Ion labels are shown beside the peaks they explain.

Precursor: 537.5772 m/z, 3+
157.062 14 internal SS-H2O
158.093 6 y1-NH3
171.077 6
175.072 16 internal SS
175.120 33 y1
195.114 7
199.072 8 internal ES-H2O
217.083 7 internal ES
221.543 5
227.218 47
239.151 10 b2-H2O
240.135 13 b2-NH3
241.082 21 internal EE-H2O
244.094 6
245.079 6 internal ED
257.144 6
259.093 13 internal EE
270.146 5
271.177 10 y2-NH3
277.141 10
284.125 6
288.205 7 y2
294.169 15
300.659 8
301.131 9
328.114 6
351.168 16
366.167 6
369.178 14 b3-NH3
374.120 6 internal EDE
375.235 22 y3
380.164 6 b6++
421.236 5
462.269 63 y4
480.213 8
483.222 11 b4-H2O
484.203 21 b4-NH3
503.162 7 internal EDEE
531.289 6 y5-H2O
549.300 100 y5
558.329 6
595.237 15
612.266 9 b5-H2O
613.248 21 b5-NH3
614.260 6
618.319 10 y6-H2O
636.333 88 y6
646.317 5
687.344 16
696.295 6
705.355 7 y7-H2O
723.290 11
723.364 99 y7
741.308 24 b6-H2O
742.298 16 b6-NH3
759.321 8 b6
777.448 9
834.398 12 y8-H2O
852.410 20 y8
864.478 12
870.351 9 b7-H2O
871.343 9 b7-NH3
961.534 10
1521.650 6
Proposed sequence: QKEDEEESSSSSLR 99%
PTMs: none; Precursor mass error: +1.9 ppm; Bond coverage: 8 of 13; From protein: Caldesmon 1a isoform X1 (cald1a, A0AC58J5D2); Residues: 122-135; Observed mass: 1609.710 Da

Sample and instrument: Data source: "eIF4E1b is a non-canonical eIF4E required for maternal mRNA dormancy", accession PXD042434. Derived from Danio rerio. The study asks how the germline-specific cap-binding protein eIF4E1b stores and represses maternal mRNAs in zebrafish. Interaction partners were identified by anti-GFP immunoprecipitation with mass spectrometry from oocytes and embryos expressing GFP-tagged eIF4E1b or eIF4E1c, with wild-type lysates as bead controls. TMT proteomics of embryo stages and proteomics of mutant gonads were also performed. Digestion was done with trypsin. Method used for fragmentation: HCD.